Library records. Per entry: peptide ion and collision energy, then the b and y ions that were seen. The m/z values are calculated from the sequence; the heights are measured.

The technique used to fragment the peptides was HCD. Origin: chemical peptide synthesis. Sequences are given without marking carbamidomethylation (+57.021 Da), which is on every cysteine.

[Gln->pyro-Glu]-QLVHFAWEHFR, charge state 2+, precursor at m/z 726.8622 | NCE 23
{175.119, 260} (y1)
{322.187, 230} (y2)
{459.246, 320} (y3)
{461.251, 810} (b4)
{565.270, 1000} (y8++)
{588.289, 270} (y4)
{608.319, 650} (b5)
{614.804, 230} (y9++)
{679.356, 490} (b6)
{774.368, 560} (y5)
{845.405, 910} (y6)
{865.436, 110} (b7)
{992.474, 760} (y7)
{994.478, 210} (b8)
{1129.533, 90} (y8)
{1131.537, 120} (b9)
{1278.605, 130} (b10)

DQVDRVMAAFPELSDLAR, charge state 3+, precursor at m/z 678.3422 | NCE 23
{175.119, 10} (y1)
{244.093, 30} (b2)
{246.156, 10} (y2)
{359.240, 20} (y3)
{422.703, 10} (b7++)
{450.743, 1000} (y8++)
{458.221, 90} (b8++)
{474.267, 30} (y4)
{493.740, 270} (b9++)
{524.277, 170} (y9++)
{561.299, 100} (y5)
{567.274, 150} (b10++)
{615.800, 20} (b11++)
{674.383, 90} (y6)
{680.322, 20} (b12++)
{713.358, 20} (b6)
{803.426, 70} (y7)
{844.398, 20} (b7)
{845.933, 20} (y15++)
{895.467, 60} (y16++)
{900.479, 780} (y8)
{915.435, 50} (b8)
{986.472, 350} (b9)
{1047.547, 40} (y9)
{1118.584, 10} (y10)
{1133.541, 350} (b10)

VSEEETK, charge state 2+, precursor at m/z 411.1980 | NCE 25
{147.113, 40} (y1)
{187.108, 160} (b2)
{248.160, 100} (y2)
{361.664, 30} (y6++)
{377.203, 20} (y3)
{506.246, 80} (y4)
{635.288, 380} (y5)
{722.320, 1000} (y6)

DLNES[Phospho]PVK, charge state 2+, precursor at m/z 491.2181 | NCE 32
{147.113, 760} (y1)
{229.118, 380} (b2)
{246.181, 120} (y2)
{343.161, 50} (b3)
{343.234, 970} (y3)
{510.232, 230} (y4)
{753.318, 1000} (y6)

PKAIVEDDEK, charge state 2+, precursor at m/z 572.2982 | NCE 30
{147.113, 200} (y1)
{226.155, 520} (b2)
{276.155, 230} (y2)
{297.192, 130} (b3)
{391.182, 90} (y3)
{410.276, 100} (b4)
{509.345, 50} (b5)
{523.772, 310} (y9++)
{635.252, 130} (y5)
{734.320, 260} (y6)
{847.404, 290} (y7)
{868.441, 160} (b8)
{918.441, 1000} (y8)
{997.484, 70} (b9)
{1046.536, 160} (y9)

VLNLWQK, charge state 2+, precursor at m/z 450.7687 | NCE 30
{147.113, 160} (y1)
{213.160, 250} (b2)
{275.171, 180} (y2)
{327.203, 100} (b3)
{440.287, 30} (b4)
{461.251, 280} (y3)
{574.335, 200} (y4)
{688.378, 1000} (y5)
{801.462, 400} (y6)

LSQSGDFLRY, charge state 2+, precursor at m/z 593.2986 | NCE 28
{182.081, 60} (y1)
{201.123, 260} (b2)
{329.182, 60} (b3)
{338.182, 260} (y2)
{385.695, 10} (y6++)
{416.214, 90} (b4)
{429.211, 10} (y7++)
{451.266, 190} (y3)
{493.241, 280} (y8++)
{502.762, 40} (b9++)
{536.757, 130} (y9++)
{588.262, 20} (b6)
{598.335, 280} (y4)
{713.362, 110} (y5)
{770.383, 480} (y6)
{857.415, 1000} (y7)
{985.474, 280} (y8)
{1072.506, 330} (y9)

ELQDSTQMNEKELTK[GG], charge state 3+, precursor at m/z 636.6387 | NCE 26
{243.134, 220} (b2)
{261.156, 750} (y1)
{362.203, 590} (y2)
{371.193, 90} (b3)
{475.287, 120} (y3)
{553.779, 180} (y8++)
{604.330, 140} (y4)
{617.808, 140} (y9++)
{668.332, 290} (y10++)
{711.848, 400} (y11++)
{732.425, 100} (y5)
{769.362, 1000} (y12++)
{824.380, 240} (b14++)
{833.391, 710} (y13++)
{861.468, 90} (y6)
{975.511, 210} (y7)
{1106.551, 250} (y8)

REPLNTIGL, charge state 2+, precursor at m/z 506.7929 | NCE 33
{132.102, 240} (y1)
{189.123, 350} (y2)
{248.648, 20} (b4++)
{286.151, 80} (b2)
{302.207, 30} (y3)
{305.669, 60} (b5++)
{356.193, 190} (b6++)
{383.204, 50} (b3)
{496.288, 260} (b4)
{610.331, 510} (b5)
{711.378, 1000} (b6)
{824.462, 270} (b7)
{881.484, 190} (b8)